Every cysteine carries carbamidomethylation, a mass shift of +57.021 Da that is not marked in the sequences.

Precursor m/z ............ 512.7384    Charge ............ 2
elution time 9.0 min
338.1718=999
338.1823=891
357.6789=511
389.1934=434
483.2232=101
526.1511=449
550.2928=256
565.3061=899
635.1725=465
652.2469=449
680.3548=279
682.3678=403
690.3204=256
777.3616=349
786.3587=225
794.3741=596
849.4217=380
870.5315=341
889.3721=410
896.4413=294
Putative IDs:
#1 ETDNQVYR - 0.90
PTMs: none
Chemical formula: C42H65N13O17
Theoretical neutral mass: 1023.4621 Da
Precursor error: +0.1 ppm
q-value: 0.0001
Source protein: Pectate lyase (BKM63_19780, A0A1J7CFQ0)
Position in protein: 885-892
Observed mass: 1023.462 Da
Fragment annotation:
* 338.1823 = y2+
* 565.3061 = y4+
* 777.3616 = y6-NH3+
* 794.3741 = y6+

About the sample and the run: The analysed material came from Flavobacterium johnsoniae. Recorded for this sample: medium: CYE medium. Digestion: trypsin. MS instrument: timsTOF Pro.